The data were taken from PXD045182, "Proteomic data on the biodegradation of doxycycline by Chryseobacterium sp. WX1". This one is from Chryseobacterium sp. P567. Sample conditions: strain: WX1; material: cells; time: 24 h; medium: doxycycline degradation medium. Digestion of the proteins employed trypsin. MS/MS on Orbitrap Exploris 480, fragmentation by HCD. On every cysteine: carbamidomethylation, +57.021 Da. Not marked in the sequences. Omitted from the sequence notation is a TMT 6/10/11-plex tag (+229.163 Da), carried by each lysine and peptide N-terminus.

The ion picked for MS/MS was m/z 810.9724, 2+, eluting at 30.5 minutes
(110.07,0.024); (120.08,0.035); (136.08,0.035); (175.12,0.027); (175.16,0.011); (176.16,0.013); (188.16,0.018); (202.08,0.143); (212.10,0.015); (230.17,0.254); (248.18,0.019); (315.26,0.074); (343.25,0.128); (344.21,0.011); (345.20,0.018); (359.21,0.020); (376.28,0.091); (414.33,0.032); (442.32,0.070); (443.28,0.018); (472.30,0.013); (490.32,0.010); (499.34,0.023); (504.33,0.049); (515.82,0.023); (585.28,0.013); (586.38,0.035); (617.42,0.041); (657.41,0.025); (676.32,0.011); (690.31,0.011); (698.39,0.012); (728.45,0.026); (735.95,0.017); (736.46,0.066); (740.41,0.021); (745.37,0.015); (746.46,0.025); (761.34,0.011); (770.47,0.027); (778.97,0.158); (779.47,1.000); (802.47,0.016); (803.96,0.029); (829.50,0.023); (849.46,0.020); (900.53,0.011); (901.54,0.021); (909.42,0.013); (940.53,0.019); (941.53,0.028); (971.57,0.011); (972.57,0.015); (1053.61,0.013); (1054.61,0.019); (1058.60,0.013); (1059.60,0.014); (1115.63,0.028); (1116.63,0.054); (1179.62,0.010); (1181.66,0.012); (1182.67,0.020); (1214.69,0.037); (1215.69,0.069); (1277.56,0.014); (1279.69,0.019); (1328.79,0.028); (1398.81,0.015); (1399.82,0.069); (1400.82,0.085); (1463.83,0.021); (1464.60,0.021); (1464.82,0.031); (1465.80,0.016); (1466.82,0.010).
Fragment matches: y1 +K at 376.28, y2 +Q at 504.33, y3 +L at 617.42, y4 +E at 746.46, y9 at 1179.62, b1 +I at 343.25, b2 +V at 442.32, b3 +G at 499.34, b4 +S at 586.38, b5 +A at 657.41, b6 +A at 728.45, y5-CH4SO at 829.50, y6-CH4SO at 900.53, y7-CH4SO at 971.57, y8-CH4SO at 1058.60, y9-CH4SO at 1115.63, y10-CH4SO at 1214.69, b8-CH4SO at 940.53, b9-CH4SO at 1053.61, a1 at 315.26, a2 at 414.33, precursor-CH4SO++ at 778.97, precursor-NH3++ at 802.47, tag ion at 230.17, y8-CH4SO isotope at 1059.60
Peptide: IVGSAAM[Oxidation]ELQK
How sure: 99%
Also possible: none in contention
PTMs: oxidation on M7
Mass error: -1.2 ppm
Share of listed intensity explained: 35%
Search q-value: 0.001
Measured neutral mass: 1619.930 Da
Order not fixed by the main ion series: none